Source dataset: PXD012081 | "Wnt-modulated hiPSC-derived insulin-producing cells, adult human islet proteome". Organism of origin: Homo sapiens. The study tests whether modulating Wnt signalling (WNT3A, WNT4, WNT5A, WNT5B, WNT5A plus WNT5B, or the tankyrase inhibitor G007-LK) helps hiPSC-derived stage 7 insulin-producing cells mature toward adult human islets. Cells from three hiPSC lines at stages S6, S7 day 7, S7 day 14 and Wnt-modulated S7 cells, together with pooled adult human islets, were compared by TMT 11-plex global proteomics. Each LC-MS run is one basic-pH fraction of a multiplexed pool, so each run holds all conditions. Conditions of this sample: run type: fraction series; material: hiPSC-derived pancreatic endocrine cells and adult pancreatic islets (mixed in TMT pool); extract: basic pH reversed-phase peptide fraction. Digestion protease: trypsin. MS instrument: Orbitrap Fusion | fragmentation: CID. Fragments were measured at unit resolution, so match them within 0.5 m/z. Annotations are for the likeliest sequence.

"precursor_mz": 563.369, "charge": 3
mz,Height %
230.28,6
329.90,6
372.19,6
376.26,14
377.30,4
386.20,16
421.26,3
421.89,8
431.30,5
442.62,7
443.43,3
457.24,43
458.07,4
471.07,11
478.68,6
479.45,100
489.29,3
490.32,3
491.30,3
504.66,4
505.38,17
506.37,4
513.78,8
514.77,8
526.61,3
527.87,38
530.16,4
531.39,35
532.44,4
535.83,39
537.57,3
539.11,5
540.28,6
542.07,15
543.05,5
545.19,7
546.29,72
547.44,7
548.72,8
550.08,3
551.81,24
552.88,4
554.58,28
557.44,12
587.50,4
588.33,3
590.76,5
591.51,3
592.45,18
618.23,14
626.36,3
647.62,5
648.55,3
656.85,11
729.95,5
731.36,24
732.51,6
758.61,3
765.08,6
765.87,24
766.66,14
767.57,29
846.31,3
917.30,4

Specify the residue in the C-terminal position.
Residue: lysine (K).

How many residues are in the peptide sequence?
Residue count: 9.

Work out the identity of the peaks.
376.26 is y1 +K[+229.1629] | 505.38 is y2 +E | 618.23 is y3 +I | 731.36 is y4 +L | 846.31 is y5 +D | 551.81 is y8++ +ALA | 587.50 is b1 +[+229.1629]-K[+229.1629] | 386.20 is b3++ +AL | 421.89 is b4++ +A | 479.45 is b5++ +D | 535.83 is b6++ +L | 592.45 is b7++ +I | 656.85 is b8++ +E | 557.44 is precursor-H2O+++ | 377.30 is y1 13C | 506.37 is y2 13C | 732.51 is y4 13C

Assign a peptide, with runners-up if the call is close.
{"[+229.1629]-K[+229.1629]ALADLIEK[+229.1629]": "secure"}

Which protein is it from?
CCR4-NOT transcription complex subunit 4 (CNOT4, O95628), residues 413 to 421.